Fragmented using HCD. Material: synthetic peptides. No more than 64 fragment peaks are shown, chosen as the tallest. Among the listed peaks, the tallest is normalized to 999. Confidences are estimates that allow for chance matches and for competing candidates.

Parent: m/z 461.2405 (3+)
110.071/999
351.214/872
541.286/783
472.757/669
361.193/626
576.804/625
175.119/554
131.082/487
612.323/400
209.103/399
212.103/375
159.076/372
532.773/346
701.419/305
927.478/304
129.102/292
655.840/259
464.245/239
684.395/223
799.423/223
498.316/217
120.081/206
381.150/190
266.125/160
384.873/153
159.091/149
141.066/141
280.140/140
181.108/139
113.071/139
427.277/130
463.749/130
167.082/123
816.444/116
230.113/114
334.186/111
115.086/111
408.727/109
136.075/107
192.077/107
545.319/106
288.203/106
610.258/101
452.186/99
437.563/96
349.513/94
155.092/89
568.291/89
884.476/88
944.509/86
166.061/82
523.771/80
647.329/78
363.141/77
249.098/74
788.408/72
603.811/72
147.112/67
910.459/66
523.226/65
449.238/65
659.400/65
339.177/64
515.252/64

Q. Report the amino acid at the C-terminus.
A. Arginine, R.

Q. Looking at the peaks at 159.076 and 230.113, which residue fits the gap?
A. The spacing of 71.037 matches alanine (A), whose residue mass is 71.037.

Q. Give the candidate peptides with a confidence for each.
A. {"ASAAHQDWARLR": "99%"}

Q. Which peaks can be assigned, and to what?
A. 110.071 -> immonium H, 131.082 -> a2, 141.066 -> b2-H2O, 159.076 -> b2, 159.091 -> immonium W, 175.119 -> y1, 181.108 -> internal-AH-CO, 209.103 -> internal-AH, 212.103 -> b3-H2O, 230.113 -> b3, 266.125 -> internal-HQ, 280.140 -> internal-AAH, 288.203 -> y2, 351.214 -> y5^2, 381.150 -> internal-HQD, 384.873 -> y9^3, 408.727 -> y6^2, 427.277 -> y3-NH3, 437.563 -> y11^3, 452.186 -> internal-AHQD, 463.749 -> y7-H2O^2, 464.245 -> y7-NH3^2, 472.757 -> y7^2, 498.316 -> y4-NH3, 532.773 -> y8-NH3^2, 541.286 -> y8^2, 568.291 -> y9-NH3^2, 576.804 -> y9^2, 603.811 -> y10-NH3^2, 612.323 -> y10^2, 647.329 -> y11-NH3^2, 655.840 -> y11^2, 684.395 -> y5-NH3, 701.419 -> y5, 799.423 -> y6-NH3, 816.444 -> y6, 927.478 -> y7-NH3, 944.509 -> y7